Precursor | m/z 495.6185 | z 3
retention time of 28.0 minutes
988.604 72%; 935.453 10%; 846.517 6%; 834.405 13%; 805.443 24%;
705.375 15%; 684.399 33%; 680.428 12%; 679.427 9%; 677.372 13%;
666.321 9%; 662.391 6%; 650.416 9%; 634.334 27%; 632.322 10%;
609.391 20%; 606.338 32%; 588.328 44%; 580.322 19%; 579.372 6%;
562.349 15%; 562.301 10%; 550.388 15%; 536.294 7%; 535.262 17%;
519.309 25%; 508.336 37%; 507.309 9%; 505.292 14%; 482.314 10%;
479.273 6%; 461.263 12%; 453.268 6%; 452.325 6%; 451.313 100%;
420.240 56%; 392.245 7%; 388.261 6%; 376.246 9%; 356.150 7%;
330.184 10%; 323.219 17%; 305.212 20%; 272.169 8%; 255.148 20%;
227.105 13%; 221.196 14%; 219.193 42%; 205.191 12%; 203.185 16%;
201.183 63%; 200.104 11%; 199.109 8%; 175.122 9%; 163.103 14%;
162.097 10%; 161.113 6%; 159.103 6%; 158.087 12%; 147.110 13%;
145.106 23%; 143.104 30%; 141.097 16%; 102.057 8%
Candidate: (itraq8)-DVSAQATGK(itraq8)
Match confidence: 0.90
PTMs: an iTRAQ 8-plex tag on the N-terminus and an iTRAQ 8-plex tag on K9
Elemental formula: C49[13C]14H109N17[15N]2O21
Intensity explained: 33%
Bond coverage: 8 of 8
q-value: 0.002
Protein: Alanine--tRNA ligase, cytoplasmic (AARS1, P49588)
Taxon: Homo sapiens
Measured neutral mass: 1483.834 Da
Residues whose order the peaks leave open: none
Interpreted peaks:
mz,ion
305.212,intact tag
392.245,a1
420.240,b1
451.313,y1
508.336,y2
519.309,b2
588.328,b3-18
606.338,b3
609.391,y3
677.372,b4
680.428,y4
805.443,b5

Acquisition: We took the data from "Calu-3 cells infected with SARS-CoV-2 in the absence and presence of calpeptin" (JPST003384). The biological material was derived from Homo sapiens. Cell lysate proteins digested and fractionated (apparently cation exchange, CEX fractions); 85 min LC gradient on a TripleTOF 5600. Conditions of this sample: strain: Calu-3; material: cells. Protein cleavage by trypsin. MS used: TripleTOF 5600.